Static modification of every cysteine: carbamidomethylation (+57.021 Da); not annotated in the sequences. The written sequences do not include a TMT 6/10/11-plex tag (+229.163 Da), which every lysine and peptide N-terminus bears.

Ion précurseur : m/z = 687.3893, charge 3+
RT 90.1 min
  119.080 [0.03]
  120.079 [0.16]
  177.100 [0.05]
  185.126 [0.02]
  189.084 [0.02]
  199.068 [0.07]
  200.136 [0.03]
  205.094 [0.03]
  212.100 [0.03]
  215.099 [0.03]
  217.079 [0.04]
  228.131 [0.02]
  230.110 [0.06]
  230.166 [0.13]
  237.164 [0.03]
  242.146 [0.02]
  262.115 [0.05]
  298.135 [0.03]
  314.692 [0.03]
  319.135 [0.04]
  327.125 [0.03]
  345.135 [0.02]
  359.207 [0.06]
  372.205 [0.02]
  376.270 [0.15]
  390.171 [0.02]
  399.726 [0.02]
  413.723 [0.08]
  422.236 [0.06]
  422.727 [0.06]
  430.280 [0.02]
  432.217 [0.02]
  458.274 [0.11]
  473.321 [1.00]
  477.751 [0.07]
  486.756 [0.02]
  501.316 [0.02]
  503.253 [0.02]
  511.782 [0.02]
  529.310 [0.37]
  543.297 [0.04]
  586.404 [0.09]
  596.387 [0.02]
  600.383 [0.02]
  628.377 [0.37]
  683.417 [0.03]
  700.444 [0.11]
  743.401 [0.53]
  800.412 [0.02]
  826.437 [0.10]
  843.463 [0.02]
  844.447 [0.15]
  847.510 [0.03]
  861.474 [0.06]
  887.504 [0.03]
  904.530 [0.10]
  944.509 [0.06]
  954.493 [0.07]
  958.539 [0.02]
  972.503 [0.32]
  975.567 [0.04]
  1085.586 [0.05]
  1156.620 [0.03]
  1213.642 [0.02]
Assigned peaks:
- 376.270: y1+
- 473.321: y2+
- 237.164: y2++
- 586.404: y3+
- 700.444: y4+
- 847.510: y5+
- 904.530: y6+
- 975.567: y7+
- 359.207: b1+
- 458.274: b2+
- 529.310: b3+
- 628.377: b4+
- 743.401: b5+
- 844.447: b6+
- 972.503: b7+
- 1085.586: b8+
- 1156.620: b9+
- 1213.642: b10+
- 683.417: y4-NH3+
- 887.504: y6-NH3+
- 958.539: y7-NH3+
- 826.437: b6-H2O+
- 954.493: b7-H2O+
- 430.280: a2+
- 501.316: a3+
- 600.383: a4+
- 944.509: a7+
- 177.100: int GF-CO
- 185.126: int LA
- 189.084: int DT-CO
- 199.068: int DT-H2O
- 200.136: int NL-CO
- 205.094: int GF
- 212.100: int TQ-H2O
- 215.099: int VD
- 217.079: int DT
- 228.131: int NL
- 230.110: int TQ
- 242.146: int QL
- 262.115: int FN
- 319.135: int GFN
- 327.125: int DTQ-H2O
- 345.135: int DTQ
- 390.171: int AGFN
- 432.217: int GFNL
- 120.079: Imm-F
- 230.166: cleaved tag
Ranked matches:
1. EVAVDTQLAGFNLPK (almost certain, 99%)
Elemental formula: C88[13C]8H156N20[15N]2O27
Intensity explained: 89%
Cleavages seen: 14 of 14
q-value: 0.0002
From protein: unspecific monooxygenase (Cyp2j9, Q9CRQ9)
Taxon: Mus musculus
Observed mass: 2059.146 Da
Order taken from the database: none

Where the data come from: The biological source of the sample is Mus musculus. Sample details: run type: fraction series; material: striatum; mixed conditions: vehicle + L-dopa and sitagliptin + L-dopa; fraction: fraction 05. Protease used: trypsin. How were the spectra acquired? On Orbitrap Exploris 240, using HCD.